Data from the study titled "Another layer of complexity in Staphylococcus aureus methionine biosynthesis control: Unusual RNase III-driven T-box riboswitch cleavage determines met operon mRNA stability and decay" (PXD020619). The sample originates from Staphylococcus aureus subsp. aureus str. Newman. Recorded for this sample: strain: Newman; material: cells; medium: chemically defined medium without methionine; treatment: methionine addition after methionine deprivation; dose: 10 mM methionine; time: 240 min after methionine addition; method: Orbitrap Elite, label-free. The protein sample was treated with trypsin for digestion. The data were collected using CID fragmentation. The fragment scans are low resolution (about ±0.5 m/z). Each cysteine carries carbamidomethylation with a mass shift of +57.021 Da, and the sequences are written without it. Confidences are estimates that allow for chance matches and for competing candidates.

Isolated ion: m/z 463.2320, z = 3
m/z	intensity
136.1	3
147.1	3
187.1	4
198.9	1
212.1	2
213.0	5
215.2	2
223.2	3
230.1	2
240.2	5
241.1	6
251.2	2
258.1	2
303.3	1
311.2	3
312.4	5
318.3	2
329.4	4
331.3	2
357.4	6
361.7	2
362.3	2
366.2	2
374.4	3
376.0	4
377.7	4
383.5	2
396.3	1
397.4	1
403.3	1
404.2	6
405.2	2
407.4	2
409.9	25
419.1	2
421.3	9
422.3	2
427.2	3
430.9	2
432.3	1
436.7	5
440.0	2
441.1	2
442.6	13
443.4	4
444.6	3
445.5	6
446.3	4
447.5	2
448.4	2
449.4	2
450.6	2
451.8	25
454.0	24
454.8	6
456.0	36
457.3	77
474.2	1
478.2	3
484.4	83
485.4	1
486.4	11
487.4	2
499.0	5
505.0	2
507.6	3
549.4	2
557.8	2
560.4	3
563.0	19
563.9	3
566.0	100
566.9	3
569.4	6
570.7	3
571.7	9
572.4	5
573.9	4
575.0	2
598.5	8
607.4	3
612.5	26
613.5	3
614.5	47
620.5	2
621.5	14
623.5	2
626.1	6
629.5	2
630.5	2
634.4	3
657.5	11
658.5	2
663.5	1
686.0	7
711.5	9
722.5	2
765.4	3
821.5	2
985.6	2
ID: CPYGPRPGEQVK (very strong)
Modifications: only the fixed ones | Theoretical neutral mass: 1386.6714 Da | Mass error: +2.0 ppm | Intensity explained: 63% | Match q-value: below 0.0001 | Source protein: Glutamate racemase (murI, A6QG53) | Organism: Staphylococcus aureus | Precursor neutral mass: 1386.674 Da
Fragment matches: 147.1 [y1] | 374.4 [y3] | 560.4 [y5] | 657.5 [y6] | 329.4 [y6^2+] | 456.0 [y8^2+] | 484.4 [y9^2+] | 566.0 [y10^2+] | 614.5 [y11^2+] | 409.9 [y11^3+] | 258.1 [b2] | 421.3 [b3] | 478.2 [b4] | 571.7 [b10^2+] | 621.5 [b11^2+] | 486.4 [y4-NH3] | 563.0 [b10-H2O^2+] | 612.5 [b11-H2O^2+] | 457.3 [precursor-H2O^3+] | 136.1 [imm(Y)] | 422.3 [b3 M+1] | 487.4 [y4-NH3 M+1] | 658.5 [y6 M+1]